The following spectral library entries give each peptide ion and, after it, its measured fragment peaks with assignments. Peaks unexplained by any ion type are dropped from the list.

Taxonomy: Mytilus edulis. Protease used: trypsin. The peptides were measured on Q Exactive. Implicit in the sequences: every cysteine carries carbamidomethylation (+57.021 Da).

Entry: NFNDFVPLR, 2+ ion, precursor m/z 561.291
- 86.097; 40 [immonium L/I]
- 87.055; 13 [a1]
- 88.039; 27 [immonium D]
- 120.080; 100 [immonium F]
- 175.118; 25 [y1]
- 183.148; 5 [int. PL-CO]
- 211.143; 5 [int. PL]
- 234.123; 73 [a2]
- 245.091; 11 [b2-NH3]
- 262.117; 18 [b2]
- 359.132; 7 [b3-NH3]
- 368.228; 30 [y3-NH3]
- 377.145; 13 [int. FND]
- 385.254; 71 [y3]
- 484.322; 27 [y4]
- 631.390; 60 [y5]
- 746.417; 37 [y6]
- 843.434; 11 [y7-NH3]
- 860.459; 74 [y7]
Confidence: near certain

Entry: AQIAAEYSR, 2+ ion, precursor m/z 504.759
- 84.045; 7 [immonium E-H2O]
- 86.097; 27 [immonium L/I]
- 102.055; 7 [immonium E]
- 136.075; 13 [immonium Y]
- 158.092; 4 [y1-NH3]
- 172.107; 6 [a2]
- 175.119; 19 [y1]
- 183.076; 42 [b2-NH3]
- 185.128; 9 [int. IA]
- 200.102; 100 [b2]
- 245.124; 8 [y2-NH3]
- 296.160; 7 [b3-NH3]
- 313.186; 10 [b3]
- 408.188; 7 [y3-NH3]
- 425.212; 19 [y3]
- 460.234; 6 [y8-H2O++]
- 554.257; 12 [y4]
- 625.292; 44 [y5]
- 696.328; 94 [y6]
- 809.413; 91 [y7]
- 920.447; 11 [y8-NH3]
Confidence: near certain

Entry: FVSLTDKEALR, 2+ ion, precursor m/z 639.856
- 120.080; 87 [immonium F]
- 173.128; 18 [int. SL-CO]
- 175.118; 19 [y1]
- 187.143; 28 [int. LT-CO]
- 201.122; 8 [int. SL]
- 215.138; 23 [int. LT]
- 219.148; 78 [a2]
- 247.143; 27 [b2]
- 316.164; 16 [b3-H2O]
- 334.175; 14 [b3]
- 359.239; 11 [y3]
- 416.726; 8 [y7++]
- 473.270; 10 [y8++]
- 488.281; 12 [y4]
- 507.781; 7 [y9-H2O++]
- 516.786; 37 [y9++]
- 566.319; 7 [y10++]
- 616.375; 37 [y5]
- 731.401; 34 [y6]
- 832.449; 52 [y7]
- 945.532; 19 [y8]
- 1014.553; 6 [y9-H2O]
- 1015.549; 6 [y9-H2O iso1]
- 1032.564; 100 [y9]
Confidence: near certain

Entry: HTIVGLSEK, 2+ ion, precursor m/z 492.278
- 72.081; 23 [immonium V]
- 74.060; 14 [immonium T]
- 84.045; 46 [immonium E-H2O]
- 84.081; 85 [immonium K-NH3]
- 86.096; 40 [immonium L/I]
- 101.107; 6 [immonium K]
- 102.055; 41 [immonium E]
- 110.071; 78 [immonium H]
- 129.102; 100 [y1-H2O]
- 130.086; 18 [y1-NH3]
- 147.112; 27 [y1]
- 239.113; 18 [b2]
- 258.143; 9 [y2-H2O]
- 363.188; 9 [y3]
- 483.271; 14 [precursor-H2O++]
- 533.291; 7 [y5]
- 632.365; 8 [y6]
- 745.441; 9 [y7]
- 846.489; 8 [y8]
Confidence: near certain